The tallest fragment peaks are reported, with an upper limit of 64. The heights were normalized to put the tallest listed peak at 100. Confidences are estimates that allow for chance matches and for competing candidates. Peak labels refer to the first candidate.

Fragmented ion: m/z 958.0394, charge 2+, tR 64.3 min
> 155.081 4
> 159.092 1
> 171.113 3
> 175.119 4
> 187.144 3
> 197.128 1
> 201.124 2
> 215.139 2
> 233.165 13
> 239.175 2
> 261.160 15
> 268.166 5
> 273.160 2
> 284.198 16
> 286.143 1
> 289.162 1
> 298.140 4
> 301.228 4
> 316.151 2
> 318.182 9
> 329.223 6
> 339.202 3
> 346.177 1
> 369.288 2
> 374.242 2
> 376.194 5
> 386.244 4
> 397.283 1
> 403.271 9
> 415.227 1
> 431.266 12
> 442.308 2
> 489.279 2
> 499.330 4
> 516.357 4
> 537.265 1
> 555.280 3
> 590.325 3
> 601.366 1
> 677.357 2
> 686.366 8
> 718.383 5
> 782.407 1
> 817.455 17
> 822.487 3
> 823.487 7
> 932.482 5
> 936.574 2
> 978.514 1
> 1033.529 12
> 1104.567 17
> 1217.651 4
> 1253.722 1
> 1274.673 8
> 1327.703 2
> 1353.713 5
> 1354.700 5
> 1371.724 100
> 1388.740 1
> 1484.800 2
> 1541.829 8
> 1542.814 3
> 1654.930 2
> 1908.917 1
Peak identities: no ion series assigned
Best match: no reliable match

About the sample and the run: Sample details: organism: Pseudodiploria clivosa; material: coral nubbin (tissue with skeleton). The peptides result from digestion with trypsin. Spectra from Orbitrap Fusion Lumos.